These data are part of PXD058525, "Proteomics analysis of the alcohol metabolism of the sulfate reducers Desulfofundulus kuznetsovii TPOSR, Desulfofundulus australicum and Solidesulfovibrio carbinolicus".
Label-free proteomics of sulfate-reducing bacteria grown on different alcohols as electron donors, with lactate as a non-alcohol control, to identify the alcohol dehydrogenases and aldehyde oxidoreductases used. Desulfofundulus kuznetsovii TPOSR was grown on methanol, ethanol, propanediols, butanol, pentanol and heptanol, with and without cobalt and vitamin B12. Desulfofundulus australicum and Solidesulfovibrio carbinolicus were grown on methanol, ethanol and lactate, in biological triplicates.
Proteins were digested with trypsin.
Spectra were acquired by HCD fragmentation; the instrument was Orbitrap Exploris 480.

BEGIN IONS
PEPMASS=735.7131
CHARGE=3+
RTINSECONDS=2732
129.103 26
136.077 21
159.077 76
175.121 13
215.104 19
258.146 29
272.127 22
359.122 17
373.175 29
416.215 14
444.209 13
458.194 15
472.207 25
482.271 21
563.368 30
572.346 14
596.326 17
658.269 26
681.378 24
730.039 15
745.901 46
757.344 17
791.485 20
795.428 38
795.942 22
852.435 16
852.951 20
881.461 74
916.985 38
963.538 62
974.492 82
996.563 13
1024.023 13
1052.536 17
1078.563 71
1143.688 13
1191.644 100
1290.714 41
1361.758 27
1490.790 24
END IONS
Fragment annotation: 159.077 b2; 175.121 y1; 215.104 int(VD); 258.146 b3; 272.127 int(GVD); 359.122 int(DAGD); 373.175 b4; 416.215 a5; 444.209 b5; 482.271 y8++; 563.368 y4; 596.326 y10++; 681.378 y12++; 730.039 parent-NH3+++; 745.901 y13++; 791.485 y6; 795.428 y14++; 852.951 y15++; 881.461 y16++; 916.985 y17++; 963.538 y8; 974.492 y18++; 1024.023 y19++; 1052.536 y20++; 1078.563 y9; 1191.644 y10; 1290.714 y11; 1361.758 y12; 1490.790 y13
Candidate: TGVDAGDVEAVLDGDLDKFIR 99%
PTMs: none; Formula: C95H153N25O35; Calculated monoisotopic mass: 2204.0961 Da; Error: +9.7 ppm; Backbone bonds with an ion: 16 of 20; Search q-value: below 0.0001; Protein: Peptide chain release factor 2 (prfB, A0A4P6HL41); Measured neutral mass: 2204.117 Da; Stretches of unproven order: G14-D15, L16-D17, K18-I20